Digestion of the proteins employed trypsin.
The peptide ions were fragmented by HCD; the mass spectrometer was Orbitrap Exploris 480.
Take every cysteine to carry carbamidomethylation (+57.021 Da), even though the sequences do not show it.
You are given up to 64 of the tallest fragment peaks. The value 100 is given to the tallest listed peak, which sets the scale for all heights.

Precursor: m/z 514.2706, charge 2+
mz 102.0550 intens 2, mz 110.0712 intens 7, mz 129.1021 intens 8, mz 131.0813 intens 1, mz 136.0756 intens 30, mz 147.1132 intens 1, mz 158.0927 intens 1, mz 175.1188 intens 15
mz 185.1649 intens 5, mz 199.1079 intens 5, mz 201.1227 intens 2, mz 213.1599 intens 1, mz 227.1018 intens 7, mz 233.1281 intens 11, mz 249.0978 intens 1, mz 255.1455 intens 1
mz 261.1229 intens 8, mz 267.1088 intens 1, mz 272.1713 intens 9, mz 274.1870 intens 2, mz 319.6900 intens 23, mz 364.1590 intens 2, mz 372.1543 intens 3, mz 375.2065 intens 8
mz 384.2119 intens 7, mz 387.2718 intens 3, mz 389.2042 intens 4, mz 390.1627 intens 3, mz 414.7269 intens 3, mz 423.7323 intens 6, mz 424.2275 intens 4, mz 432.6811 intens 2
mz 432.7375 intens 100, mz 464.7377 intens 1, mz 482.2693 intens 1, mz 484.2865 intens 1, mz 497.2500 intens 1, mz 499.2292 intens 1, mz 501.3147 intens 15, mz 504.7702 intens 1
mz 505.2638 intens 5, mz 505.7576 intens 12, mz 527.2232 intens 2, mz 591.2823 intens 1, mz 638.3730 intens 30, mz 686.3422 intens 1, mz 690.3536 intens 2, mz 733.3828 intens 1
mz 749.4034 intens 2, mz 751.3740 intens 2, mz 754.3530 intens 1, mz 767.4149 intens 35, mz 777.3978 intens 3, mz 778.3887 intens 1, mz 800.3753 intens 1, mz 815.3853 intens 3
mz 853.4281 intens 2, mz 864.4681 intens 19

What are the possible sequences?
* YPEHNLVR | 0.99

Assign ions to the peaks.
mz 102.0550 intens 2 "imm. E", mz 110.0712 intens 7 "imm. H", mz 129.1021 intens 8 "?", mz 131.0813 intens 1 "?", mz 136.0756 intens 30 "imm. Y", mz 147.1132 intens 1 "?", mz 158.0927 intens 1 "y1-NH3", mz 175.1188 intens 15 "y1"
mz 185.1649 intens 5 "internal LV-CO", mz 199.1079 intens 5 "internal PE-CO", mz 201.1227 intens 2 "?", mz 213.1599 intens 1 "internal LV", mz 227.1018 intens 7 "internal PE", mz 233.1281 intens 11 "a2", mz 249.0978 intens 1 "internal EH-H2O", mz 255.1455 intens 1 "?"
mz 261.1229 intens 8 "b2", mz 267.1088 intens 1 "internal EH", mz 272.1713 intens 9 "?", mz 274.1870 intens 2 "y2", mz 319.6900 intens 23 "y5++", mz 364.1590 intens 2 "internal PEH", mz 372.1543 intens 3 "b3-H2O", mz 375.2065 intens 8 "y6-H2O++"
mz 384.2119 intens 7 "y6++", mz 387.2718 intens 3 "y3", mz 389.2042 intens 4 "?", mz 390.1627 intens 3 "b3", mz 414.7269 intens 3 "?", mz 423.7323 intens 6 "y7-H2O++", mz 424.2275 intens 4 "y7-NH3++", mz 432.6811 intens 2 "?"
mz 432.7375 intens 100 "y7++", mz 464.7377 intens 1 "?", mz 482.2693 intens 1 "?", mz 484.2865 intens 1 "y4-NH3", mz 497.2500 intens 1 "?", mz 499.2292 intens 1 "a4", mz 501.3147 intens 15 "y4", mz 504.7702 intens 1 "?"
mz 505.2638 intens 5 "precursor-H2O++", mz 505.7576 intens 12 "precursor-NH3++", mz 527.2232 intens 2 "b4", mz 591.2823 intens 1 "?", mz 638.3730 intens 30 "y5", mz 686.3422 intens 1 "?", mz 690.3536 intens 2 "internal PEHNLV", mz 733.3828 intens 1 "?"
mz 749.4034 intens 2 "y6-H2O", mz 751.3740 intens 2 "?", mz 754.3530 intens 1 "b6", mz 767.4149 intens 35 "y6", mz 777.3978 intens 3 "?", mz 778.3887 intens 1 "?", mz 800.3753 intens 1 "?", mz 815.3853 intens 3 "?"
mz 853.4281 intens 2 "?", mz 864.4681 intens 19 "y7"